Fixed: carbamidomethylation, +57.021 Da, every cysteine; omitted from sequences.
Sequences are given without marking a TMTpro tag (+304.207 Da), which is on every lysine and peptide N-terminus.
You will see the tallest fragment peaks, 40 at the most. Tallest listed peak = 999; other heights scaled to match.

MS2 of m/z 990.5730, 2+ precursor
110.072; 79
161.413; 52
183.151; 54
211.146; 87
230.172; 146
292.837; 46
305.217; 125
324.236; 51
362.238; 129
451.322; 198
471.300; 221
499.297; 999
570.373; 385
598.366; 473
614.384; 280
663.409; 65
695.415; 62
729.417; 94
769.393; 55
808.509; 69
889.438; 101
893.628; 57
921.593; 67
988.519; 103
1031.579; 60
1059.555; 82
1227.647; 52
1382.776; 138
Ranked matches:
#1 GHVPLIAVCDYK	confident, 99%
PTMs: only the fixed ones
Error: +7.8 ppm
Protein: Plectin (Plec, Q9QXS1)
Position in protein: 950-961
Protein's organism: Mus musculus
Measured neutral mass: 1979.131 Da
Peaks accounted for:
110.072; 79 "immonium H"
161.413; 52 "unknown"
183.151; 54 "int. PL-CO"
211.146; 87 "int. PL"
230.172; 146 "unknown"
292.837; 46 "unknown"
305.217; 125 "intact tag"
324.236; 51 "unknown"
362.238; 129 "b1"
451.322; 198 "y1"
471.300; 221 "a2"
499.297; 999 "b2"
570.373; 385 "a3"
598.366; 473 "b3"
614.384; 280 "y2"
663.409; 65 "unknown"
695.415; 62 "b4"
729.417; 94 "y3"
769.393; 55 "unknown"
808.509; 69 "b5"
889.438; 101 "y4"
893.628; 57 "unknown"
921.593; 67 "b6"
988.519; 103 "y5"
1031.579; 60 "unknown"
1059.555; 82 "y6"
1227.647; 52 "unknown"
1382.776; 138 "y9"

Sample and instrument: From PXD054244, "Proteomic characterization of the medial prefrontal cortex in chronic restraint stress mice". The biological source of the sample is Mus musculus. The sample: material: medial prefrontal cortex. The peptides come from proteins digested with trypsin. Recorded on Orbitrap Fusion Lumos.